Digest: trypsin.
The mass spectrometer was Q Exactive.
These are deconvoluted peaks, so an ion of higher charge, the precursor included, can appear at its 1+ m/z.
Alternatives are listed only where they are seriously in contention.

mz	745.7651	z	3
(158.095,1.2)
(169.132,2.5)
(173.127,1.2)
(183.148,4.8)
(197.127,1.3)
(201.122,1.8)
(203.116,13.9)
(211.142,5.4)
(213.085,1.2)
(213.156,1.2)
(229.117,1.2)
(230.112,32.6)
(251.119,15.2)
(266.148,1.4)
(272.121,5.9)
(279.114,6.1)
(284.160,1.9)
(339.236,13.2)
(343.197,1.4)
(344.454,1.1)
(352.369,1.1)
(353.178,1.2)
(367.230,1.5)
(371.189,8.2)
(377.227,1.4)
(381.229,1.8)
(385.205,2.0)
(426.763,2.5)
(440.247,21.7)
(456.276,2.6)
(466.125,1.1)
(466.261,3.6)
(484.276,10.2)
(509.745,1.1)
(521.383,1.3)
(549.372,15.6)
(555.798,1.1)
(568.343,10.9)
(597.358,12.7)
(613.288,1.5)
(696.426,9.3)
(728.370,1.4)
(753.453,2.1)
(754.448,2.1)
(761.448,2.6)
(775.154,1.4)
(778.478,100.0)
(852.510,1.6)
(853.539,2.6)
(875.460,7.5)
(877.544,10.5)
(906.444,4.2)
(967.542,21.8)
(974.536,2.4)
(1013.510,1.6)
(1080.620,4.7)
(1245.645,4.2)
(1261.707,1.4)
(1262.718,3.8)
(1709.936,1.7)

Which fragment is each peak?
PV-CO internal 169.132; SL-CO internal 173.127; PI-CO internal 183.148; PV internal 197.127; SL internal 201.122; PI internal 211.142; y2-NH3 213.085; IV internal 213.156; DL internal 229.117; y2 230.112; a2 251.119; PVS-H2O internal 266.148; GVD internal 272.121; b2 279.114; PVS internal 284.160; PIK internal 339.236; y3 343.197; PVSS internal 371.189; y7-NH3 2+ 381.229; GVDL internal 385.205; y4 440.247; PVSSL internal 484.276; PIKPL internal 549.372; y5 568.343; PVSSLI internal 597.358; y7-NH3 761.448; y7 778.478; b8 875.460; y8 877.544; b9 974.536; b12 1245.645

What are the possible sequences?
1) FMPVSSLIVGVDLVPIKPLPN, high